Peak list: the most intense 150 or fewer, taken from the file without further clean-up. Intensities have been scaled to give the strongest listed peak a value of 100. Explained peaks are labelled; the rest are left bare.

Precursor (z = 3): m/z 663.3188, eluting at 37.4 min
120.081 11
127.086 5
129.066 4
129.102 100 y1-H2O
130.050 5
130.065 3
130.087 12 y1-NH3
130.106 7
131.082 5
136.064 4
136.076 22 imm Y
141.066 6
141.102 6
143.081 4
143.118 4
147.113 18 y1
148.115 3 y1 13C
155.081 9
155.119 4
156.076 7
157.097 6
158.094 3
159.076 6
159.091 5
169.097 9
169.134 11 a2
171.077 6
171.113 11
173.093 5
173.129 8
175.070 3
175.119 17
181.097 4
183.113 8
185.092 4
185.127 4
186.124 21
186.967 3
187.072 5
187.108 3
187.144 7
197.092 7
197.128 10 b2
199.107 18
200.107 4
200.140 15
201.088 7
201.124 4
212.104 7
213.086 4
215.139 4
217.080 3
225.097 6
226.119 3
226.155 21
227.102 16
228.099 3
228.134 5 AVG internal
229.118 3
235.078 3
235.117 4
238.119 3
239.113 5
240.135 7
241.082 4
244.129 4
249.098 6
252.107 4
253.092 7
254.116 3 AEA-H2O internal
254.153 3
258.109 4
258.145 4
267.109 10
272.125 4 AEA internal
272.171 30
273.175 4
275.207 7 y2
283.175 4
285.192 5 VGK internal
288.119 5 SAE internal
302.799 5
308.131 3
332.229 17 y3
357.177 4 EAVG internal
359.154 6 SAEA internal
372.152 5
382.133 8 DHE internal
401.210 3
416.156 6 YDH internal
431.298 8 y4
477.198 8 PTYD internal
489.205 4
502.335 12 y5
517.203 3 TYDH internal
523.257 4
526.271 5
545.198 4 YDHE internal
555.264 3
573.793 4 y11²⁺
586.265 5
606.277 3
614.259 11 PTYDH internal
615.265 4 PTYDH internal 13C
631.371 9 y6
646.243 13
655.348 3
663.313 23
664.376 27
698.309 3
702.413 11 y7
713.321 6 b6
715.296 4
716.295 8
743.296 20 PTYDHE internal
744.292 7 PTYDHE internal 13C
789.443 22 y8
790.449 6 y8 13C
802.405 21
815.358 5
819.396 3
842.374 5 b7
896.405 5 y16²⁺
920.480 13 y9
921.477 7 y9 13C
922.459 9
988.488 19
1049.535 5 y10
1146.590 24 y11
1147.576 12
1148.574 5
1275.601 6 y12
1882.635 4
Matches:
  VPTYDHEPEMSAEAVGKK [firm, 99%]
Modifications: none; Calculated mass: 1986.9357 Da; Precursor error: -0.6 ppm; Matched intensity: 40%; Cleavages seen: 13 of 17

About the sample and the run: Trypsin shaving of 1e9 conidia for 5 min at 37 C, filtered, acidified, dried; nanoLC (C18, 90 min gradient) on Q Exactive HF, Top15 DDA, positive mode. The digest was prepared with trypsin. Note that the instrument was Q Exactive HF.